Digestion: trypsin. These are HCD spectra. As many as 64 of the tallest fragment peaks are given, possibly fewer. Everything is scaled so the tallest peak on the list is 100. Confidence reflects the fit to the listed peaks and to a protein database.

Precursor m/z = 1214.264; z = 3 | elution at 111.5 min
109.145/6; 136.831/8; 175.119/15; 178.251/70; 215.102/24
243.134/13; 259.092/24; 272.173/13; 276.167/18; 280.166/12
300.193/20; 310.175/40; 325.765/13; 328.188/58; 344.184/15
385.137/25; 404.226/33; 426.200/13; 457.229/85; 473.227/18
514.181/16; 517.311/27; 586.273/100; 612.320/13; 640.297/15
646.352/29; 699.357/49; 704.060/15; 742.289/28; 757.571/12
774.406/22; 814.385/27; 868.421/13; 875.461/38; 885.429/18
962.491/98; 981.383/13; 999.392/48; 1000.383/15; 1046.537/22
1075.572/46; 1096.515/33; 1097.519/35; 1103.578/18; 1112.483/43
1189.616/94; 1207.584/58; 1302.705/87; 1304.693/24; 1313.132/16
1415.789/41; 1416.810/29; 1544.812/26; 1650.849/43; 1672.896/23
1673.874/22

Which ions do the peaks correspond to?
175.119 y1; 215.102 b2; 243.134 internal LE; 259.092 internal EE; 276.167 y2; 300.193 a3; 310.175 b3-H2O; 328.188 b3; 344.184 internal TLE; 385.137 internal PGDD; 404.226 y3; 457.229 b4; 473.227 internal TLEE; 514.181 internal PGDDE; 517.311 y4; 586.273 b5; 646.352 y5; 699.357 b6; 774.406 y6; 814.385 b7; 875.461 y7; 885.429 b8; 962.491 y8; 1075.572 y9; 1096.515 b10-H2O; 1097.519 b10-H2O 13C; 1189.616 y10; 1207.584 y21^2; 1302.705 y11; 1415.789 y12; 1544.812 y13; 1672.896 y14

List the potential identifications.
(ac)-ATLEELDAQTLPGDDELDQEILNLSTQELQTR
Reliability: 99%

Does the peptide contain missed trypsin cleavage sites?
Zero.